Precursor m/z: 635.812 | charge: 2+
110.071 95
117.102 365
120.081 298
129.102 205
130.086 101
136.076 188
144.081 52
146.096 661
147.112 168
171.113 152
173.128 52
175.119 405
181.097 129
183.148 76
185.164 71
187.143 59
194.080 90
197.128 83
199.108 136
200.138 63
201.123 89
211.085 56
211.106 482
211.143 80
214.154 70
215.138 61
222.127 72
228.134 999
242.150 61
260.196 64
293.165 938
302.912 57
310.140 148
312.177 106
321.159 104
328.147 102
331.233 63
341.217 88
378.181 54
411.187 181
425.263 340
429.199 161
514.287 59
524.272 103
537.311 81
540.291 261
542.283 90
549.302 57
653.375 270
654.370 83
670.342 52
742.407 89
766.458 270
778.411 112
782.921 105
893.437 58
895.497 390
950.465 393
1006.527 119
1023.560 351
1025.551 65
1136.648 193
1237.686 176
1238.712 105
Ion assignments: y(1) +K at 147.11, y(2) +I at 260.20, y(3) +A at 331.23, y(5) +SM at 549.30, y(8) +SAA at 778.41, y(9) +D at 893.44, y(10) +G at 950.47, b(2) +[Delta:H(2)C(2)]-FF at 321.16, b(3) +G at 378.18, y(1)-H2O at 129.10, y(1)-NH3 at 130.09, a(1) at 146.10, a(2) at 293.17, immonium F at 120.08
Best candidate: [Delta:H(2)C(2)]-FFGDSAASMAIK
Chance of being right: 0.70
Alternative assignments: -

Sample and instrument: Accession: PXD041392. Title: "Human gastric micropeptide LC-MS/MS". Taxonomy: Homo sapiens. The sample: extract: 3-10 kDa ultrafiltration fraction. Proteins were cut into peptides with trypsin. Run on Orbitrap Fusion Lumos, fragmented with HCD.